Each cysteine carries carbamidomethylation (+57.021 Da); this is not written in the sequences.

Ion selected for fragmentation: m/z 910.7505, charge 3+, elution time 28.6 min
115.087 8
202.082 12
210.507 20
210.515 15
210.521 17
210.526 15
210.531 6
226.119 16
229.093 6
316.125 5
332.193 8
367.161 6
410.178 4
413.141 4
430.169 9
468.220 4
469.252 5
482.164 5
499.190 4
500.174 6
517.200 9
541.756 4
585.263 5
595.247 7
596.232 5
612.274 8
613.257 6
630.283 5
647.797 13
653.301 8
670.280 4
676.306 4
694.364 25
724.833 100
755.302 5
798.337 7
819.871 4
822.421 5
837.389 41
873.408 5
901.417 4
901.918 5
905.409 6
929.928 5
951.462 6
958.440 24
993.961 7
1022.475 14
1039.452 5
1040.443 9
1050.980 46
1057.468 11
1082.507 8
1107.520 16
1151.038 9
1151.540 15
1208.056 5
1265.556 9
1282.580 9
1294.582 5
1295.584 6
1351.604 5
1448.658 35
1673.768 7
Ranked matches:
- SNNNSLGGAGGGAPQPGPDMEQPQHGGAK (confidence 99%)
Modified residues: none
Precursor error: +3.1 ppm
From protein: AT-rich interactive domain-containing protein 1B (ARID1B, Q8NFD5)
Position in protein: 218-246
Organism: Homo sapiens
Peaks accounted for: 202.082: b2, 226.119: internal-PQ, 229.093: internal-NN, 316.125: b3, 332.193: y4, 367.161: internal-PGPD, 413.141: b4-NH3, 430.169: b4, 469.252: y5, 499.190: b5-H2O, 500.174: b5-NH3, 517.200: b5, 541.756: y10²⁺, 612.274: b6-H2O, 613.257: b6-NH3, 630.283: b6, 647.797: y12²⁺, 670.280: b7-NH3, 676.306: y13²⁺, 694.364: y7, 724.833: y14²⁺, 798.337: b9-NH3, 822.421: y8, 837.389: y16²⁺, 901.417: y18²⁺, 901.918: y18²⁺ isotope, 929.928: y19²⁺, 951.462: y9, 958.440: y20²⁺, 993.961: y21²⁺, 1022.475: y22²⁺, 1039.452: b13-H2O, 1040.443: b13-NH3, 1050.980: y23²⁺, 1057.468: b13, 1082.507: y10, 1107.520: y24²⁺, 1151.038: y25²⁺, 1151.540: y25²⁺ isotope, 1208.056: y26²⁺, 1265.556: b15-NH3, 1282.580: b15, 1294.582: y12, 1295.584: y12 isotope, 1351.604: y13, 1448.658: y14, 1673.768: y16

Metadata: Origin (species): Homo sapiens. The sample: strain: U2OS; material: cells; extract: SUMO-modified peptides enriched; method: Q Exactive HF, fractionated; fraction: fraction 2. The spectra were recorded with HCD fragmentation.